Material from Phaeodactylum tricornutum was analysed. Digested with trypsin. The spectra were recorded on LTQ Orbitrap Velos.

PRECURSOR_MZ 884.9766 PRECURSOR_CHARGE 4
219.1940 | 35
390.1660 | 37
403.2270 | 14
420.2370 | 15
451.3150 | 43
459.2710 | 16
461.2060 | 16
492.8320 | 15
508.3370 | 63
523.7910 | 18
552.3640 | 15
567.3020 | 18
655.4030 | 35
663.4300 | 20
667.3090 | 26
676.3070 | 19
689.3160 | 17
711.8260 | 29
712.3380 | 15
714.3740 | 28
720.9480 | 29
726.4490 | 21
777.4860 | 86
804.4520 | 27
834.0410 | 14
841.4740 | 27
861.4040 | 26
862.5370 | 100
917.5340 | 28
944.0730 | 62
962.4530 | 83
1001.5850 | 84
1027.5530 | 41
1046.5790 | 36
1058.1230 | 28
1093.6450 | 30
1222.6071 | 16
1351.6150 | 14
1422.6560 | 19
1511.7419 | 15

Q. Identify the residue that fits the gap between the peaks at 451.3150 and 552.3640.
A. With a residue mass of 101.0477, threonine (T) matches the gap of 101.0490.

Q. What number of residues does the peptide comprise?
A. It contains 22 residues.

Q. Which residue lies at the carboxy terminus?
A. Lysine, K.

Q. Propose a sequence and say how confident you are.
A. [+304.2054]-DFFM[+15.9949]TPYEALDYGIIDEVIK[+304.2054]TK[+304.2054] (confident, 99%)

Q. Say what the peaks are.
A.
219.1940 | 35 [n/a]
390.1660 | 37 [int. PYE]
403.2270 | 14 [n/a]
420.2370 | 15 [b1]
451.3150 | 43 [y1]
459.2710 | 16 [n/a]
461.2060 | 16 [n/a]
492.8320 | 15 [y3^2+]
508.3370 | 63 [n/a]
523.7910 | 18 [n/a]
552.3640 | 15 [y2]
567.3020 | 18 [b2]
655.4030 | 35 [n/a]
663.4300 | 20 [y6^2+]
667.3090 | 26 [n/a]
676.3070 | 19 [n/a]
689.3160 | 17 [n/a]
711.8260 | 29 [n/a]
712.3380 | 15 [n/a]
714.3740 | 28 [b3]
720.9480 | 29 [y7^2+]
726.4490 | 21 [n/a]
777.4860 | 86 [y8^2+]
804.4520 | 27 [n/a]
834.0410 | 14 [n/a]
841.4740 | 27 [n/a]
861.4040 | 26 [b4]
862.5370 | 100 [y10^2+]
917.5340 | 28 [n/a]
944.0730 | 62 [y11^2+]
962.4530 | 83 [b5]
1001.5850 | 84 [y12^2+]
1027.5530 | 41 [n/a]
1046.5790 | 36 [n/a]
1058.1230 | 28 [y13^2+]
1093.6450 | 30 [y14^2+]
1222.6071 | 16 [n/a]
1351.6150 | 14 [b8]
1422.6560 | 19 [b9]
1511.7419 | 15 [n/a]

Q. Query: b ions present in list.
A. b1, b2, b3, b4, b5, b8 and b9.

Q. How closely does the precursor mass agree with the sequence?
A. The expected m/z is 884.9805, making the error -4.4 ppm.

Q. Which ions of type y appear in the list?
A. y1, y2, y3, y6, y7, y8, y10, y11, y12, y13 and y14.

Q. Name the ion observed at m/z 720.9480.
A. The ion at m/z 720.9480 is y7^2+, corresponding to the last 7 residues (DEVIKTK), charge 2+.